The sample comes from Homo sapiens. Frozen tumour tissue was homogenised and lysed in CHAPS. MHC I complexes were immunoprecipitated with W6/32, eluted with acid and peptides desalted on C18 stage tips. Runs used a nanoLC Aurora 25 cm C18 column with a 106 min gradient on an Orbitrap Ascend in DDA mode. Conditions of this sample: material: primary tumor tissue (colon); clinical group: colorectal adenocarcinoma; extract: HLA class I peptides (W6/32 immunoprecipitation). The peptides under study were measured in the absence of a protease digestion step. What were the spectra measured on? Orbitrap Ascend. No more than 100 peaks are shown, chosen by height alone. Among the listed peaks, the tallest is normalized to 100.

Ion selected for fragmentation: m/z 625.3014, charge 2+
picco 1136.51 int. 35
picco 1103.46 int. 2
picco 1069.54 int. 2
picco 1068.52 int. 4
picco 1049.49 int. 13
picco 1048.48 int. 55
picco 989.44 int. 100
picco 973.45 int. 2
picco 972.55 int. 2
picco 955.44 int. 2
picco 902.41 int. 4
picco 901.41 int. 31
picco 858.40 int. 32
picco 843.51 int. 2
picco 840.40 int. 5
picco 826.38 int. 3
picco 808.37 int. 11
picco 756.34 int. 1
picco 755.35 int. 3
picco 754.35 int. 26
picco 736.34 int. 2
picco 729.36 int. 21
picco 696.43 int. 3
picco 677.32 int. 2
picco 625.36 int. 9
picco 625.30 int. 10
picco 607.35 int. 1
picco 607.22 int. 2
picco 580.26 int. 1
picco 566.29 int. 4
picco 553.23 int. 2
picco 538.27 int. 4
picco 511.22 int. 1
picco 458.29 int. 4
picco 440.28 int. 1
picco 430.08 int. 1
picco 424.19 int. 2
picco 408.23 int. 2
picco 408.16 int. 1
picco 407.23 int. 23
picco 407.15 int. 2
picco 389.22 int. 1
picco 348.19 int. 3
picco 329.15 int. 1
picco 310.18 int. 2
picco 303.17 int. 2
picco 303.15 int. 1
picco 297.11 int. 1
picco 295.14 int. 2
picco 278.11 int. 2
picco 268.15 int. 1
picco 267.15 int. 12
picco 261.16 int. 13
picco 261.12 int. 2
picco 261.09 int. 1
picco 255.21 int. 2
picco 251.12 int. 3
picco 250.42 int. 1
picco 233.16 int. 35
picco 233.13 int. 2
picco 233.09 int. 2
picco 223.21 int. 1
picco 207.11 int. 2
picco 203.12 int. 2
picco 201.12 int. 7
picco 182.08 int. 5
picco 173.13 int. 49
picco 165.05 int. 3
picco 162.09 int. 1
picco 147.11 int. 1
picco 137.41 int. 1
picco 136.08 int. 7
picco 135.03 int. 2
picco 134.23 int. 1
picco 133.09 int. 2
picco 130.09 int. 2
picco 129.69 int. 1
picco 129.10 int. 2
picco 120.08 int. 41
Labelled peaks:
989.44 → y7
120.08 → imm. F
233.16 → a2
1136.51 → y8
858.40 → y6
729.36 → y5
261.16 → b2
625.30 → p 2+
136.08 → imm. Y
182.08 → y1
1068.52 → b8
566.29 → y4
233.09 → internal ME-CO
580.26 → internal MEYR
261.09 → internal ME
297.11 → y2
408.16 → internal FME
Suggested sequence: IFMEYRLDY (very strong, 99%)
Calculated mass: 1248.5849 Da
Backbone bonds with an ion: 7 of 8
Organism: Homo sapiens
Neutral mass: 1248.588 Da
Residues whose order the peaks leave open: R6-L7
Probably co-isolated: SIFFESMPYK [z=2] - y1 147.11, b2 201.12, y2 310.18, b3 348.19, y3 407.23, y4 538.27, y6 754.35, y7 901.41, y8 1048.48